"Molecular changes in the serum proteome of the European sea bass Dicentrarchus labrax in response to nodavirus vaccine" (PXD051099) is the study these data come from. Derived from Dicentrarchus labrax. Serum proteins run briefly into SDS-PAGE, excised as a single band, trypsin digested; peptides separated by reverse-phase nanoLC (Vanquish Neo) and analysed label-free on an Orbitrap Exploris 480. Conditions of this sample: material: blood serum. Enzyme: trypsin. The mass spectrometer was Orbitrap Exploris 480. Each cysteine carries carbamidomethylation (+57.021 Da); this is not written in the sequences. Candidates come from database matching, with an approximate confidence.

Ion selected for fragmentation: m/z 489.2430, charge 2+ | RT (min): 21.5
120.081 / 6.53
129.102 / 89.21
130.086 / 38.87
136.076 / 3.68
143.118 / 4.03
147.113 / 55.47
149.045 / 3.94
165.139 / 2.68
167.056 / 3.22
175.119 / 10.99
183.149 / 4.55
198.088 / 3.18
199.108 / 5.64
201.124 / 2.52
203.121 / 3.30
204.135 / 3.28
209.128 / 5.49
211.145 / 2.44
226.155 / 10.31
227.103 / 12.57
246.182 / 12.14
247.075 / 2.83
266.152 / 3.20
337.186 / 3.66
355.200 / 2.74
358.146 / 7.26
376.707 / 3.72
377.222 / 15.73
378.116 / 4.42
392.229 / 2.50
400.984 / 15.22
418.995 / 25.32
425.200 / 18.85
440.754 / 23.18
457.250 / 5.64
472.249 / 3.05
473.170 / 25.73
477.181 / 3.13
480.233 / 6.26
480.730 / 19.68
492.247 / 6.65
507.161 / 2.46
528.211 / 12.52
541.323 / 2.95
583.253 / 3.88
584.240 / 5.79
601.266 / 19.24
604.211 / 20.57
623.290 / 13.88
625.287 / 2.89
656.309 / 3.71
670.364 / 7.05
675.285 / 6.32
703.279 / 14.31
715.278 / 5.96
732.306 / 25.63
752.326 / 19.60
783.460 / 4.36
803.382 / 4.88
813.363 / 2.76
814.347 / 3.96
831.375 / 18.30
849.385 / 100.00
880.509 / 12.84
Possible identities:
1) KPEMDMVK, probability 0.99
Mods: none; Molecular formula: C41H72N10O13S2; Theoretical neutral mass: 976.4722 Da; Precursor mass error: -0.7 ppm; Intensity explained: 76%; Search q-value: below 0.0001; Source protein: PLA2c domain-containing protein (LOC127356989, A0A8C4P078); Protein positions: 258-265; Precursor neutral mass: 976.471 Da; Stretches of unproven order: none
Ions assigned: y1-H2O = 129.102; y1-NH3 = 130.086; y1 = 147.113; int PE-CO = 199.108; b2-NH3 = 209.128; b2 = 226.155; int PE = 227.103; y2 = 246.182; int MD = 247.075; b3-H2O = 337.186; b3 = 355.200; b6-NH3++ = 358.146; y3 = 377.222; int MDM = 378.116; y7++ = 425.200; int PEMD = 473.170; int MDMV = 477.181; p-NH3++ = 480.730; y4 = 492.247; int EMDM = 507.161; b5-H2O = 583.253; b5-NH3 = 584.240; b5 = 601.266; int PEMDM = 604.211; y5 = 623.290; int PEMDMV = 703.279; b6-NH3 = 715.278; b6 = 732.306; y6 = 752.326; a7 = 803.382; b7-H2O = 813.363; b7-NH3 = 814.347; b7 = 831.375; y7 = 849.385